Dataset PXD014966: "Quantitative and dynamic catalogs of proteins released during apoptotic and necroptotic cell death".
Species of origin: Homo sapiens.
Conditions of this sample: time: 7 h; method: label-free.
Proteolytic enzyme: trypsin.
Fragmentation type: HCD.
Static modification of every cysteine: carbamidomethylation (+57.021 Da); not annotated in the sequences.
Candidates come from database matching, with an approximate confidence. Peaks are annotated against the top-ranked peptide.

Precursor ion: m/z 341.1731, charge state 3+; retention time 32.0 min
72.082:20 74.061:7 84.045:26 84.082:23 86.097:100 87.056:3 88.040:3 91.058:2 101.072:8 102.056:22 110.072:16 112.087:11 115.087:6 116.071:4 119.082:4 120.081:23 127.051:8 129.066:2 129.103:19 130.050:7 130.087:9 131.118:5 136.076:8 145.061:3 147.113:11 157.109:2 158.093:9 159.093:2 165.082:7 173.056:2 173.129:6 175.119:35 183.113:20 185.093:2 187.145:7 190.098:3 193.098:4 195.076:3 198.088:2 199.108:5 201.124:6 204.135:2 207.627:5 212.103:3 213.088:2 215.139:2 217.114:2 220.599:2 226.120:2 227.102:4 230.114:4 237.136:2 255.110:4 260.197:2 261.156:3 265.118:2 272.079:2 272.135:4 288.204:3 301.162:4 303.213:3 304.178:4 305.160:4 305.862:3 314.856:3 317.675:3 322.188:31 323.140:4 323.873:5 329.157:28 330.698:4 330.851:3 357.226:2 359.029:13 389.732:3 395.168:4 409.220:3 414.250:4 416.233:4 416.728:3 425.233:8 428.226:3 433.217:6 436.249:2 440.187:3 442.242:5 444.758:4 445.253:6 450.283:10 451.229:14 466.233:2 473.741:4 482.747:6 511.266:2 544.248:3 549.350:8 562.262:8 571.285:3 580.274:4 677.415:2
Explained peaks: [(86.10, "immonium L/I"), (175.12, "y1"), (322.19, "y2"), (329.16, "b3"), (84.05, "immonium E-H2O"), (120.08, "immonium F"), (102.06, "immonium E"), (451.23, "y3"), (112.09, "immonium R-NH3"), (158.09, "y1-NH3"), (562.26, "y4-H2O"), (425.23, "y6++"), (165.08, "b3++"), (482.75, "y7++"), (433.22, "y3-H2O"), (442.24, "b4"), (473.74, "y7-H2O++"), (301.16, "a3"), (304.18, "y2-H2O"), (305.16, "y2-NH3"), (414.25, "a4"), (580.27, "y4"), (272.14, "int DR"), (88.04, "immonium D"), (571.29, "b5"), (145.06, "a2"), (173.06, "b2"), (217.11, "y3-H2O++"), (157.11, "y1-H2O"), (226.12, "y3++")]
Proposed peptides:
#1 GDRLEEFR (0.99)
Modifications: none
Chemical formula: C43H68N14O15
Matched intensity: 51%
Neutral mass: 1020.497 Da
Cleavage: one end was not made by the enzyme